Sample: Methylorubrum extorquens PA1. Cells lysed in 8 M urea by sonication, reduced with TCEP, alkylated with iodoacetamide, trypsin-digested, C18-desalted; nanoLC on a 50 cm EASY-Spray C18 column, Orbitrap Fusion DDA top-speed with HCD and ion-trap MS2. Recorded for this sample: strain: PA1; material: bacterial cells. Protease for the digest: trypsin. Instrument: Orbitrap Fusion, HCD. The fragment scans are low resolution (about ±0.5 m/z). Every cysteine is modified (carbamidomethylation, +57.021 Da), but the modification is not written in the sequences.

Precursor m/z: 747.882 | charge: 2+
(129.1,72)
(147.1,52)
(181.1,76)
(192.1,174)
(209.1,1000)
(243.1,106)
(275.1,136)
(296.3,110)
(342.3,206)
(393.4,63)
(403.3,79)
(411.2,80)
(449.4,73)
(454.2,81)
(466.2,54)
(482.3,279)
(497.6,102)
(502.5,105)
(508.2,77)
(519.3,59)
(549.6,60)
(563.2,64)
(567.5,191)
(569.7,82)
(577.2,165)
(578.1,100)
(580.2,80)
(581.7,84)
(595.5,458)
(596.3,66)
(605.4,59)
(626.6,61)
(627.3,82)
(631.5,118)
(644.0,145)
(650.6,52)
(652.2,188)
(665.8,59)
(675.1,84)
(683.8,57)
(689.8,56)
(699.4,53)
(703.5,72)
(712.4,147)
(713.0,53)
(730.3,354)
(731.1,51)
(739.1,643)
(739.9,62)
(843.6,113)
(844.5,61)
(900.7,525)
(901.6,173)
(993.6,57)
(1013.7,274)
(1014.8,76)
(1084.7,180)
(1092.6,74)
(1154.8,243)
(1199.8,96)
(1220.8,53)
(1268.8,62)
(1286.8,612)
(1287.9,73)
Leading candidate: AHSDALGPDEVKGAK
Posterior probability: 99%
Alternative assignments: n/a
PTMs: none
Matched intensity: 67%
Cleavages seen: 12 of 14
From protein: Transketolase (tkt, A0AAX3WE77)
Location: 281-295
Precursor neutral mass: 1493.749 Da
Annotation: 403.3 y4, 502.5 y5, 631.5 y6, 843.6 y8, 900.7 y9, 1013.7 y10, 1084.7 y11, 1199.8 y12, 1286.8 y13, 644.0 y13++, 712.4 y14++, 209.1 b2, 296.3 b3, 411.2 b4, 482.3 b5, 595.5 b6, 993.6 b10, 1092.6 b11, 1220.8 b12, 675.1 b14++, 1268.8 y13-H2O, 703.5 y14-H2O++, 577.2 b6-H2O, 181.1 a2, 454.2 a5, 567.5 a6, 739.1 precursor-H2O++, 596.3 b6 iso1, 844.5 y8 iso1, 901.6 y9 iso1, 1014.8 y10 iso1, 1287.9 y13 iso1